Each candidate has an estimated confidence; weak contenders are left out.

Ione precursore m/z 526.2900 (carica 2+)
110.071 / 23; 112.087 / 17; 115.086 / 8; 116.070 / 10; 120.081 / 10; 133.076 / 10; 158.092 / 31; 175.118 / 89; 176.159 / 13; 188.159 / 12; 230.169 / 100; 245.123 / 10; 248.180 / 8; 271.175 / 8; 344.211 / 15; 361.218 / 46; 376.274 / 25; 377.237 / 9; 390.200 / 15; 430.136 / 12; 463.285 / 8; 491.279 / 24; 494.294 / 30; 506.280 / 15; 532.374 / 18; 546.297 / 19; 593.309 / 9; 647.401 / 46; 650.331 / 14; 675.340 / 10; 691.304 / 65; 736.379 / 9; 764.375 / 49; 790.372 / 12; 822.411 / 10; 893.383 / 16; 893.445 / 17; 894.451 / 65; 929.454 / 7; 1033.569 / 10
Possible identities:
* (tmt)-FESGNLR 99%
Mods: a TMT 6/10/11-plex tag on the N-terminus
Molecular formula: C43[13C]4H75N12[15N]O14
Matched intensity: 42%
Bonds covered: 6 of 6
Residues the ladder does not order: none
Assigned peaks:
110.071 / 23 = ?; 112.087 / 17 = immonium R-NH3; 115.086 / 8 = ?; 116.070 / 10 = ?; 120.081 / 10 = immonium F; 133.076 / 10 = ?; 158.092 / 31 = y1-NH3; 175.118 / 89 = y1; 176.159 / 13 = ?; 188.159 / 12 = ?; 230.169 / 100 = tag ion; 245.123 / 10 = ?; 248.180 / 8 = ?; 271.175 / 8 = y2-NH3; 344.211 / 15 = ?; 361.218 / 46 = ?; 376.274 / 25 = ?; 377.237 / 9 = b1; 390.200 / 15 = ?; 430.136 / 12 = ?; 463.285 / 8 = ?; 491.279 / 24 = ?; 494.294 / 30 = ?; 506.280 / 15 = b2; 532.374 / 18 = ?; 546.297 / 19 = y5; 593.309 / 9 = b3; 647.401 / 46 = ?; 650.331 / 14 = b4; 675.340 / 10 = y6; 691.304 / 65 = ?; 736.379 / 9 = a5; 764.375 / 49 = b5; 790.372 / 12 = ?; 822.411 / 10 = ?; 893.383 / 16 = ?; 893.445 / 17 = ?; 894.451 / 65 = ?; 929.454 / 7 = ?; 1033.569 / 10 = ?

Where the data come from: Material from Nematostella vectensis was analysed. Enzymatic digestion was performed using trypsin. For these measurements the instrument was Q Exactive.